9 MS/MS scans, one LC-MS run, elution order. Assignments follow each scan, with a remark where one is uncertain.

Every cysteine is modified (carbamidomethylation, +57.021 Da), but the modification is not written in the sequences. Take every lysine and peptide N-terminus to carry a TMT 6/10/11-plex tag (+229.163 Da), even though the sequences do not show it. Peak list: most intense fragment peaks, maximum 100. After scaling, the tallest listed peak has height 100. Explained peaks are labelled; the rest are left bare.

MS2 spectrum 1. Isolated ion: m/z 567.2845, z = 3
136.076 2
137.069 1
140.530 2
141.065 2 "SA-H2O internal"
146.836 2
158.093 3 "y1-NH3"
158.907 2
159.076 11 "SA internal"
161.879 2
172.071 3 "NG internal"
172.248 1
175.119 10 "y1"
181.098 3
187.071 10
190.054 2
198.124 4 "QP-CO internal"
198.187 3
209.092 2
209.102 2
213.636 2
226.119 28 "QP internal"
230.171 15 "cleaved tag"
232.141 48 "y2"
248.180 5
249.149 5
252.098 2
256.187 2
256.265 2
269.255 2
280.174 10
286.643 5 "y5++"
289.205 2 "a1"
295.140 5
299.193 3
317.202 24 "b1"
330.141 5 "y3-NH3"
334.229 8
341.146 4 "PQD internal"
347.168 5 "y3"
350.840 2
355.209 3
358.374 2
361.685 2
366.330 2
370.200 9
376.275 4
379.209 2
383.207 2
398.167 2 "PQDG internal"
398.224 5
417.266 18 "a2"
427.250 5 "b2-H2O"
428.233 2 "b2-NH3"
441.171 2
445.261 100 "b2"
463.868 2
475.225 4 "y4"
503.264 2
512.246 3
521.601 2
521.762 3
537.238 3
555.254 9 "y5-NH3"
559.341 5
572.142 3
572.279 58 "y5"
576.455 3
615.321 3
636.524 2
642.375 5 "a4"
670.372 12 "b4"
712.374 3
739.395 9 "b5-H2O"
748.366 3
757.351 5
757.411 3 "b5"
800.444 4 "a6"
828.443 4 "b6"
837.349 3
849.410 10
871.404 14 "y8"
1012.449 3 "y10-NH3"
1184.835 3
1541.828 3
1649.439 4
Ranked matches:
1. SQPQSANGQPQDGR with an M+1 precursor | 99%
Calculated monoisotopic mass: 1697.8284 Da
Bonds covered: 10 of 13
Residues whose order the peaks leave open: P3-Q4, N7-Q9

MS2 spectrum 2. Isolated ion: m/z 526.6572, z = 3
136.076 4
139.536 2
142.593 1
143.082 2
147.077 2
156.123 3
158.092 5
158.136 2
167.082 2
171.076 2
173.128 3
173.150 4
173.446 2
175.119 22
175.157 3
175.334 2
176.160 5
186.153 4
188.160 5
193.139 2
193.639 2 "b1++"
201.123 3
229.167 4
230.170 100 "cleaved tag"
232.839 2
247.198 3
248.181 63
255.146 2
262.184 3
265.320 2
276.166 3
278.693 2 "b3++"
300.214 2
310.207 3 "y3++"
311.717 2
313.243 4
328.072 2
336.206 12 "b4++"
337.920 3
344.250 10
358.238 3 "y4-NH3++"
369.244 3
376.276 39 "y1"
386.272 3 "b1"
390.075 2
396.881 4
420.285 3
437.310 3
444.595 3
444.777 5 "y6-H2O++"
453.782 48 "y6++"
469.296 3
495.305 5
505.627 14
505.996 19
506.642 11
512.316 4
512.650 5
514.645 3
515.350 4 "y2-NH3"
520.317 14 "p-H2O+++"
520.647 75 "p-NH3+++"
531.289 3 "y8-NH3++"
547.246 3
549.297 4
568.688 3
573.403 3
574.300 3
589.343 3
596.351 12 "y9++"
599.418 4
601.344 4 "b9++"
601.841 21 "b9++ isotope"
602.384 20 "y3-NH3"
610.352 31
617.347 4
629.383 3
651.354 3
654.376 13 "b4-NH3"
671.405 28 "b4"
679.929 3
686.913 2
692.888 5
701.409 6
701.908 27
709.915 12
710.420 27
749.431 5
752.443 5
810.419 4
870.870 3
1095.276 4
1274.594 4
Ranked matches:
1. RLGDSSLSRK with an M+1 precursor | 90%
Calculated monoisotopic mass: 1575.9462 Da
Bonds covered: 5 of 9
Residues whose order the peaks leave open: L2-G3, S5-L7, S8-R9

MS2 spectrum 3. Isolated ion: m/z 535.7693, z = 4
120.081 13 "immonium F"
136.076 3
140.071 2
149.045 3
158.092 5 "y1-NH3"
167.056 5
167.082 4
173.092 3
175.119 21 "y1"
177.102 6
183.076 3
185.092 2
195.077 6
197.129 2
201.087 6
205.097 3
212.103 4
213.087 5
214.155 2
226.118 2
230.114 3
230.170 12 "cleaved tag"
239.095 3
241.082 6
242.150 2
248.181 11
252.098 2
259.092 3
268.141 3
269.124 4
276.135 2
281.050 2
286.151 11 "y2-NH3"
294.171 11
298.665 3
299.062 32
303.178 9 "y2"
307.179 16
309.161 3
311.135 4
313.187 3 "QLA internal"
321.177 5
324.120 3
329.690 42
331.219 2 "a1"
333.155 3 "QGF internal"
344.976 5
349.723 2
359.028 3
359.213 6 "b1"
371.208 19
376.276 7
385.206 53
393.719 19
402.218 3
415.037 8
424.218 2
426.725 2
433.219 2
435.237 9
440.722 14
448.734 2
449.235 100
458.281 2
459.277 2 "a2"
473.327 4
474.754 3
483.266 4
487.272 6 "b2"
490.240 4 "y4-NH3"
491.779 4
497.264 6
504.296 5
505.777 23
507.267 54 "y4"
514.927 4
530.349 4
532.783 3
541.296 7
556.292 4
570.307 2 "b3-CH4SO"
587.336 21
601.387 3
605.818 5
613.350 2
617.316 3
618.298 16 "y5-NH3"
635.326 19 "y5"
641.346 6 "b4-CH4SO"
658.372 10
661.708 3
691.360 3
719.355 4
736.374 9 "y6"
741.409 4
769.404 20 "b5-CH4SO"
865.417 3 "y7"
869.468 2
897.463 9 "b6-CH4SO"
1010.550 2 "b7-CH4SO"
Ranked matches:
1. EQM[Oxidation]AQQLAEETQGFQR with an M+1 precursor | 90%
Calculated monoisotopic mass: 2138.0265 Da
Bonds covered: 8 of 15
Residues whose order the peaks leave open: M3-E9, G13-F14

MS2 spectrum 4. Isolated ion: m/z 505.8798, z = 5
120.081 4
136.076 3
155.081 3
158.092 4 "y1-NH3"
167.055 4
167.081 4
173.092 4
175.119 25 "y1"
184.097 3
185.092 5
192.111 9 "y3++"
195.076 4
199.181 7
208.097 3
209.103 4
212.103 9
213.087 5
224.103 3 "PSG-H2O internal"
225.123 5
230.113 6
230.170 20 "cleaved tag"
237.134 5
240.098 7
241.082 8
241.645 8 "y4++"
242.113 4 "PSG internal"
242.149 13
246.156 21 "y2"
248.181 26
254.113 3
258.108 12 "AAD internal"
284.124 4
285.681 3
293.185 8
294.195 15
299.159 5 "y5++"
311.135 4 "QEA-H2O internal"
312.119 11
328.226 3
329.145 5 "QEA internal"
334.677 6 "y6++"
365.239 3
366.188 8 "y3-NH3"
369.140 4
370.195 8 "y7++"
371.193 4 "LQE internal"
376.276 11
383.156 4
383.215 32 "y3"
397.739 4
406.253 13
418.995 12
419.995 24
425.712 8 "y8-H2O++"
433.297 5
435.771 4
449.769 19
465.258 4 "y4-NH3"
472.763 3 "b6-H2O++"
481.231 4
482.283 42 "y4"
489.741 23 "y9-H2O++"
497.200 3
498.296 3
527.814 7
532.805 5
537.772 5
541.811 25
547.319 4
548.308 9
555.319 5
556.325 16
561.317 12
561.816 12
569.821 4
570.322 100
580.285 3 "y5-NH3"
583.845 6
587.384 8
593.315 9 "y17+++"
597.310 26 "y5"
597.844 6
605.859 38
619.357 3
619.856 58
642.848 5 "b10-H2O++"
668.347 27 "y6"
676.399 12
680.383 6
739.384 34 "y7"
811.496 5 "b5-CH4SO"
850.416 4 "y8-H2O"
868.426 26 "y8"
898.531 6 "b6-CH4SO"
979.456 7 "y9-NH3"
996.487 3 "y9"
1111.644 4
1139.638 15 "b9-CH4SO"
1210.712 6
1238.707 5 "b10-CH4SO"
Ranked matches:
1. RTM[Oxidation]IQSPSGVILQEAADVHAR with an M+1 precursor | 80%
2. RTMIQSP[Oxidation]SGVILQEAADVHAR with an M+1 precursor | 5%
Positional isomers that this scan does not fully resolve.

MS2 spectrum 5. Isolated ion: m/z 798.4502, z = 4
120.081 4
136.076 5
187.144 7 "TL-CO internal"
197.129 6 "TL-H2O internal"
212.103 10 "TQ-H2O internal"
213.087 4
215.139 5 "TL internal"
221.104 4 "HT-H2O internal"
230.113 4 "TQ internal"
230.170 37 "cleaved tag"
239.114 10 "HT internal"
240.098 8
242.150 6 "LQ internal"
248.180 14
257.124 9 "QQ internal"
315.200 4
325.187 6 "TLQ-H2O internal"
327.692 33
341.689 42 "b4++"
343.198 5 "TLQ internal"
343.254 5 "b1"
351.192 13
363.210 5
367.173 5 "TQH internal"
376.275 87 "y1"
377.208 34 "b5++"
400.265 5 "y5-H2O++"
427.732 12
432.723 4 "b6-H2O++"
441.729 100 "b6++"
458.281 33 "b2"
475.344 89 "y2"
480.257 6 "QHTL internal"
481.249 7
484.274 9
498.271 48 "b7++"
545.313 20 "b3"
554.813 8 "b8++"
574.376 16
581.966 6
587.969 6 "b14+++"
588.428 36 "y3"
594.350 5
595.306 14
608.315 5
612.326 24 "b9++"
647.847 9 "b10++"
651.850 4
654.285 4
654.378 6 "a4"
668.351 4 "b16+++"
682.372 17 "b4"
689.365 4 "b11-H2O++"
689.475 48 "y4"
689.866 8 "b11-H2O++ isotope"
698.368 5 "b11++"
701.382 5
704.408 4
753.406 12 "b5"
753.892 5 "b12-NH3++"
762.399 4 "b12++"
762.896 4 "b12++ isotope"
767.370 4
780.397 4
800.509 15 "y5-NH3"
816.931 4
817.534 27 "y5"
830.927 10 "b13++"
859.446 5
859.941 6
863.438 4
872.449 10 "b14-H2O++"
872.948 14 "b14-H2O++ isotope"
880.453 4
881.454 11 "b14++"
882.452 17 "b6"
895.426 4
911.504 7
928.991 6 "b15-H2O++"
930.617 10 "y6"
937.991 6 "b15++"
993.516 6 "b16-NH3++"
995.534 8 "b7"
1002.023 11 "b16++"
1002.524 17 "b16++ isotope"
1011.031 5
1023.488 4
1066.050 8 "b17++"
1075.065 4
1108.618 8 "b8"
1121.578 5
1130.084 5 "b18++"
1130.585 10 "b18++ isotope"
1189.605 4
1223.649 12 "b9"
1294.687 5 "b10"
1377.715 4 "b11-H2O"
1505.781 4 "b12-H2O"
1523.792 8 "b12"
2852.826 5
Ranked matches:
1. LDSHAELLDATQHTLQQQIQTLVK with an M+2 precursor | 99%
Calculated monoisotopic mass: 3187.7607 Da
Bonds covered: 23 of 23
Residues whose order the peaks leave open: none

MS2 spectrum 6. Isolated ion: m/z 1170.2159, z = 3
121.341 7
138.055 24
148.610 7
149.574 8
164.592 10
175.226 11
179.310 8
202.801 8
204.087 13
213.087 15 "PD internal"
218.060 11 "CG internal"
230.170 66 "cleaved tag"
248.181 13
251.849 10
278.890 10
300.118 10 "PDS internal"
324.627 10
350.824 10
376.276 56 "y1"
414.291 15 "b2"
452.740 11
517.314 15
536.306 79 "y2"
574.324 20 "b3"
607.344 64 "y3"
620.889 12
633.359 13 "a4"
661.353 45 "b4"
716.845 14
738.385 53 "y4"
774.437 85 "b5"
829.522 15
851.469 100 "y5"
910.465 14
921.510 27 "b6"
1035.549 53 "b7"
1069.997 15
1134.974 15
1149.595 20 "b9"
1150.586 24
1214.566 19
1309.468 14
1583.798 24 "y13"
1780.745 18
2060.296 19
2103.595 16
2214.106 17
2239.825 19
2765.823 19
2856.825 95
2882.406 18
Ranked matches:
1. IACSLFNGGPDSCGCVTSGGTESILMACK with an M+1 precursor | 85%
2. another sequence or form | 15%
Calculated monoisotopic mass: 3506.6378 Da
Bonds covered: 13 of 28
Residues whose order the peaks leave open: I1-A2, P10-V16, T17-I24

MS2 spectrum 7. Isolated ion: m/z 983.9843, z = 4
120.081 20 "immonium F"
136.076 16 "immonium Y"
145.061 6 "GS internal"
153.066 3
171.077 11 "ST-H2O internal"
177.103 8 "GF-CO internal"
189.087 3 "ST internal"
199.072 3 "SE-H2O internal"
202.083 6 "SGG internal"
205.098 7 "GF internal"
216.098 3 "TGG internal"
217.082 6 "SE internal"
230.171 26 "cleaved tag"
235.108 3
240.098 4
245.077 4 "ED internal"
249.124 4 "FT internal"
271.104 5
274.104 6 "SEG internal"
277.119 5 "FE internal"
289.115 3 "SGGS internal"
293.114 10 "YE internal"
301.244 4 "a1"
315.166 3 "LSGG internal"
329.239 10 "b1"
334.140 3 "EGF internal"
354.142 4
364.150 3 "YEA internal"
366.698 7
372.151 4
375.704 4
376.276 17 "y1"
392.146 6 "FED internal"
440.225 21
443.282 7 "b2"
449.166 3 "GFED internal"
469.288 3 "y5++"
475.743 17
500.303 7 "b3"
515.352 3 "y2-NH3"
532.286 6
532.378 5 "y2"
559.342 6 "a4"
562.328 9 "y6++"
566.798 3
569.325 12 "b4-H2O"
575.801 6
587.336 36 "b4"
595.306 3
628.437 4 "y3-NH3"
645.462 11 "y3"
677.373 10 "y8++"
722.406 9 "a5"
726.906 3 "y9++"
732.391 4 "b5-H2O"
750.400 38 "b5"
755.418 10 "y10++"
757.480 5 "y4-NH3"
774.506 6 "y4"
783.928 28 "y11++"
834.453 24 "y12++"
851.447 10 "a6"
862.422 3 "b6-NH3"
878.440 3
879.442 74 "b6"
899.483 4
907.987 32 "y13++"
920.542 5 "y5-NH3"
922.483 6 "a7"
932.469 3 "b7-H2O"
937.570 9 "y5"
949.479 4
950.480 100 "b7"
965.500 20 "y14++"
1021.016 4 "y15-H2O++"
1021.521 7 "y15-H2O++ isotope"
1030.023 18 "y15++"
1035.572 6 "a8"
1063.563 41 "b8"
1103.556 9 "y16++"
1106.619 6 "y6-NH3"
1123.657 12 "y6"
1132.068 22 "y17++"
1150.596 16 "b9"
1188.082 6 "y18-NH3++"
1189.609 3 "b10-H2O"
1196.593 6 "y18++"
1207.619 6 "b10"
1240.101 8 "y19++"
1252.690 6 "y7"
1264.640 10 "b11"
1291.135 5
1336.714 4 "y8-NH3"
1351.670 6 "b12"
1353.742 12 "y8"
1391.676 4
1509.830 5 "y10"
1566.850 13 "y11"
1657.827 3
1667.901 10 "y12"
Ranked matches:
1. VNGSYEALSGGSTSEGFEDFTGGVTEWYELRK with an M+2 precursor | 99%
Calculated monoisotopic mass: 3929.9001 Da
Bonds covered: 31 of 31
Residues whose order the peaks leave open: none

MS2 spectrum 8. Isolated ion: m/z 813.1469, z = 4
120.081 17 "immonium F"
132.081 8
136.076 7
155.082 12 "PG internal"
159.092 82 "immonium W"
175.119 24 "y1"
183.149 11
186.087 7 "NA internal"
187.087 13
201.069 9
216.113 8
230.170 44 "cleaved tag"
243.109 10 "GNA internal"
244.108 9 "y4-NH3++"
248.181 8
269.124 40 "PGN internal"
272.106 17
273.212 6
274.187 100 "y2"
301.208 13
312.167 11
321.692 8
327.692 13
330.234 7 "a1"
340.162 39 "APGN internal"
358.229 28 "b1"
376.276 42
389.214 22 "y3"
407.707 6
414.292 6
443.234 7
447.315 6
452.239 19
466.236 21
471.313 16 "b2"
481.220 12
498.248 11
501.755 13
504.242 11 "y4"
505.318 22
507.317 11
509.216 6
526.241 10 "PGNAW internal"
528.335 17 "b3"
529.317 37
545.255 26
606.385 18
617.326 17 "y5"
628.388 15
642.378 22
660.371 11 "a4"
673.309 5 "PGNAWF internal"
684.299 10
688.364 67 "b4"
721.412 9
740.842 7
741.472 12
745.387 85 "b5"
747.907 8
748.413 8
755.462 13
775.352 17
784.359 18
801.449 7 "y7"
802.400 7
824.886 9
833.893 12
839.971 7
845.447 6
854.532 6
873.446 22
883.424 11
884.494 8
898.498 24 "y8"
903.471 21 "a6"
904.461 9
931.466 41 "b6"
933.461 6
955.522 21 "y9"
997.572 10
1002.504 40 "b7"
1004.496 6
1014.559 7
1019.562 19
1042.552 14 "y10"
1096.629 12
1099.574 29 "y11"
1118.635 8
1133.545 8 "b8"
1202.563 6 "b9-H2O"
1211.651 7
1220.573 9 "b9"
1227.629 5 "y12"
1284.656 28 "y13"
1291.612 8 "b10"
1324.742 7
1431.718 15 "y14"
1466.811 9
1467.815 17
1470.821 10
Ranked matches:
1. QLGCGWAMSAPGNAWFGQGSGPIALDDVR with an M+2 precursor | 95%
Calculated monoisotopic mass: 3246.5542 Da
Bonds covered: 23 of 28
Residues whose order the peaks leave open: P11-W15, I23-A24

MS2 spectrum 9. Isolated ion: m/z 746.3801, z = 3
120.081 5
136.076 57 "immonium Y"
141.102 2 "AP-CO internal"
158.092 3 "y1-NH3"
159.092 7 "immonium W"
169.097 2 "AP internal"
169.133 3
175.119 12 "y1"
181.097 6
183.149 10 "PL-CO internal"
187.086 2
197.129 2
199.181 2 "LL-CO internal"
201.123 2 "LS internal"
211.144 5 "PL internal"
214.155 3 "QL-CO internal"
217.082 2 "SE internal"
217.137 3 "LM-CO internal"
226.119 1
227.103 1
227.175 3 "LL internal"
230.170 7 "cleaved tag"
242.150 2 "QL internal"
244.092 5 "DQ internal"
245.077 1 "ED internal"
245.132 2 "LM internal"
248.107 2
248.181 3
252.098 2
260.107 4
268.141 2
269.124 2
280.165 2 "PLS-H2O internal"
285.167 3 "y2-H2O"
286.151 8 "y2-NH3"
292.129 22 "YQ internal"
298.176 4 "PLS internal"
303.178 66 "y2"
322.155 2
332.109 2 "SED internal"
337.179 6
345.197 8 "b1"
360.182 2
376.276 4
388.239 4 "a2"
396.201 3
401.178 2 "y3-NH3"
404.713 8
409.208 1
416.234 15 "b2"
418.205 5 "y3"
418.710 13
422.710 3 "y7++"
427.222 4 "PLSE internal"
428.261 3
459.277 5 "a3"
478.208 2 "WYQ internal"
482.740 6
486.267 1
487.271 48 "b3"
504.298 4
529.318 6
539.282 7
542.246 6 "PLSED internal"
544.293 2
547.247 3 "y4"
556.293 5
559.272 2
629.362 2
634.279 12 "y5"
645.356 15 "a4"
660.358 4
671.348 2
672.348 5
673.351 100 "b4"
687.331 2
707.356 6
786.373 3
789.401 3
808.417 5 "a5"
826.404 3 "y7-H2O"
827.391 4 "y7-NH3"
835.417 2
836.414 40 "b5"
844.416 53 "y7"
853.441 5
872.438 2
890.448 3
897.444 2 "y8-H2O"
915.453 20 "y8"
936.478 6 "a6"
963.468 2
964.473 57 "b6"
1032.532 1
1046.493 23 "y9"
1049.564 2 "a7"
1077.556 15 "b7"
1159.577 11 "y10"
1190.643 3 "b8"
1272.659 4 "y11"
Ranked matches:
1. DAAWYQLLMAPLSEDQR with an M+1 precursor | 99%
Calculated monoisotopic mass: 2235.1197 Da
Bonds covered: 15 of 16
Residues whose order the peaks leave open: P11-L12

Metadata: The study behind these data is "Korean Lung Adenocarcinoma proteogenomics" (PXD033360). The sample under study is from Homo sapiens. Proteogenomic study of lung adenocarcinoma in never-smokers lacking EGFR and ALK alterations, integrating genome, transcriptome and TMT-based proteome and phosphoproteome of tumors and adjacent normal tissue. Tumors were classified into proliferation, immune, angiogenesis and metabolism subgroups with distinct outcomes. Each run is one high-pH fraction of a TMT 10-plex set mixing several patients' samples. Conditions of this sample: material: lung tissue; clinical group: never-smoker lung adenocarcinoma without EGFR or ALK alteration; extract: tryptic peptides, high-pH reversed-phase fraction, global proteome; fraction: 10. The peptides result from digestion with trypsin. Fragment spectra were generated by HCD and measured on Q Exactive.